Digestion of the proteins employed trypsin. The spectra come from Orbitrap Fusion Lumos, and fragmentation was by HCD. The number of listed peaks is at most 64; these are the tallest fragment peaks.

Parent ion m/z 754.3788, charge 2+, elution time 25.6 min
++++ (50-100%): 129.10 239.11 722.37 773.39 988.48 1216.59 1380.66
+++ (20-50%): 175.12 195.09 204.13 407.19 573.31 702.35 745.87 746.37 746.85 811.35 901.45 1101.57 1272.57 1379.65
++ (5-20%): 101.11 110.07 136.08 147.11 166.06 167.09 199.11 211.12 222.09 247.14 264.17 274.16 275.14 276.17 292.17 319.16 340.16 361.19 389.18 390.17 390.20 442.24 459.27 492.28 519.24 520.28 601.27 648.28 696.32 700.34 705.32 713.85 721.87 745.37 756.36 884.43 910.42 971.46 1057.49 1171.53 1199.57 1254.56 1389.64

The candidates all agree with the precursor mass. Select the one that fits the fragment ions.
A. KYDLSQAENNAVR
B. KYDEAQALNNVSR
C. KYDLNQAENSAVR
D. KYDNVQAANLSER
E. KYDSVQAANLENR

Candidate A.

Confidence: almost certain
Ion assignments: 101.11 a1 | 136.08 imm(Y) | 175.12 y1 | 264.17 a2 | 274.16 b2-18 | 275.14 b2-17 | 292.17 b2 | 389.18 b3-18 | 390.17 b3-17 | 407.19 b3 | 442.24 y4-17 | 459.27 y4 | 492.28 a4 | 520.28 b4 | 573.31 y5 | 702.35 y6 | 745.37 precursor-18^2 | 745.87 precursor-17^2 | 746.37 precursor-17^2 M+1 | 756.36 y7-17 | 773.39 y7 | 884.43 y8-17 | 901.45 y8 | 971.46 y9-17 | 988.48 y9 | 1101.57 y10 | 1199.57 y11-17 | 1216.59 y11 | 1379.65 y12 | 1380.66 y12 M+1